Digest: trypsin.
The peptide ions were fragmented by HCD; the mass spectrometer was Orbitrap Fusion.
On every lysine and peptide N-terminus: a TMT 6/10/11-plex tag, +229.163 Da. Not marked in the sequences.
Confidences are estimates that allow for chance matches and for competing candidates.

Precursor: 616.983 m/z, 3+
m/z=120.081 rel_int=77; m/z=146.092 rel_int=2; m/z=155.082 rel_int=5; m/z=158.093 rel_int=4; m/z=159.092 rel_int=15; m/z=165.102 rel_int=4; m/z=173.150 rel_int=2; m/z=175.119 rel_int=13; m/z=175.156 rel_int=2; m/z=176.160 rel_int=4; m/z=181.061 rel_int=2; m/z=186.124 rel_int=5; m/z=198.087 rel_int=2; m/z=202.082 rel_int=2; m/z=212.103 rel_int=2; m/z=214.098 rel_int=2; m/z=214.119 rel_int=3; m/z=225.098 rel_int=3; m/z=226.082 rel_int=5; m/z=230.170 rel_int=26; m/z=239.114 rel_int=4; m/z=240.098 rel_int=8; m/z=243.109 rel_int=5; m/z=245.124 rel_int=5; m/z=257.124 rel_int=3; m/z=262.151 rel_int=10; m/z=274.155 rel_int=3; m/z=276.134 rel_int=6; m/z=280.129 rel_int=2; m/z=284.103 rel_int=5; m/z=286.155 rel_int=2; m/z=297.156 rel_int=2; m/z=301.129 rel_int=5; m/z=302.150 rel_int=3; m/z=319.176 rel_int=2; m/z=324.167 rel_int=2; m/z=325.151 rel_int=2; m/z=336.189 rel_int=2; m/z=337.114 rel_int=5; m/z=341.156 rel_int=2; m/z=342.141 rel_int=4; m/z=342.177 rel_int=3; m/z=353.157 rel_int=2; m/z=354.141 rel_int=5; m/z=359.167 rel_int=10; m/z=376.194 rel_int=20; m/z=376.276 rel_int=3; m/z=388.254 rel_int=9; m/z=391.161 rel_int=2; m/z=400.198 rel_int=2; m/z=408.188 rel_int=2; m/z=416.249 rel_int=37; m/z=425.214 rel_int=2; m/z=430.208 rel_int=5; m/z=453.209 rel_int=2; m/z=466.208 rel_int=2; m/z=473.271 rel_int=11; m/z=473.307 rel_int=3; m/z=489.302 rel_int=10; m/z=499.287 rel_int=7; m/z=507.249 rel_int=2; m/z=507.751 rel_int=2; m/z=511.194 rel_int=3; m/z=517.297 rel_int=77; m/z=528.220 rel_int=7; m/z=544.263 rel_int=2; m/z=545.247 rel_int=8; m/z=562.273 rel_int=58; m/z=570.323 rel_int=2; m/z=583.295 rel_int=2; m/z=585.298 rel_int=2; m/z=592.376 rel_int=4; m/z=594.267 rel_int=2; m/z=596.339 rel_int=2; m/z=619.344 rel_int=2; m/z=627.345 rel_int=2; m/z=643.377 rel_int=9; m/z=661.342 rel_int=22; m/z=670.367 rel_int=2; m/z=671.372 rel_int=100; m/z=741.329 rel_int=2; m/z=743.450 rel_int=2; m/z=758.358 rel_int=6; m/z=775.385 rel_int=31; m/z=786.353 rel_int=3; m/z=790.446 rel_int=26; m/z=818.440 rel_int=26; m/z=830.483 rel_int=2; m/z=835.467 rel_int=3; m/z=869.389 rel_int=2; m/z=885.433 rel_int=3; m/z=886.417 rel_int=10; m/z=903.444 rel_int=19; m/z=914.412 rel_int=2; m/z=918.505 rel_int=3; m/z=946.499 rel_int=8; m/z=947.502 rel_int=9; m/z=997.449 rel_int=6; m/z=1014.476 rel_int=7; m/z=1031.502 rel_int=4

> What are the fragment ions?
F immonium at 120.08, internal PG at 155.08, y1-NH3 at 158.09, W immonium at 159.09, y1 at 175.12, internal NV-CO at 186.12, internal NS at 202.08, internal NV at 214.12, whole tag at 230.17, internal QN at 243.11, y2-NH3 at 245.12, internal QQ at 257.12, y2 at 262.15, internal FQ at 276.13, internal VW at 286.16, internal WN at 301.13, internal PGF at 302.15, internal QNV at 342.18, y3-NH3 at 359.17, y3 at 376.19, a1 at 388.25, internal NVW at 400.20, b1 at 416.25, internal PGFQ at 430.21, a2 at 489.30, b2-H2O at 499.29, y8-H2O++ at 507.25, y8-H2O++ isotope at 507.75, b2 at 517.30, y4-H2O at 544.26, y4-NH3 at 545.25, y4 at 562.27, b3-H2O at 596.34, a4 at 643.38, y5 at 661.34, b4 at 671.37, y6-NH3 at 758.36, y6 at 775.39, a5 at 790.45, b5 at 818.44, y7-H2O at 885.43, y7-NH3 at 886.42, y7 at 903.44, a6 at 918.51, b6 at 946.50, b6 isotope at 947.50, y8-NH3 at 1014.48, y8 at 1031.50

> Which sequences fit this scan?
WTPGFQQNVWNSR 99%

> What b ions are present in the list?
b1, b2, b4, b5 and b6.

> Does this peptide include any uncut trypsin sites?
No missed sites.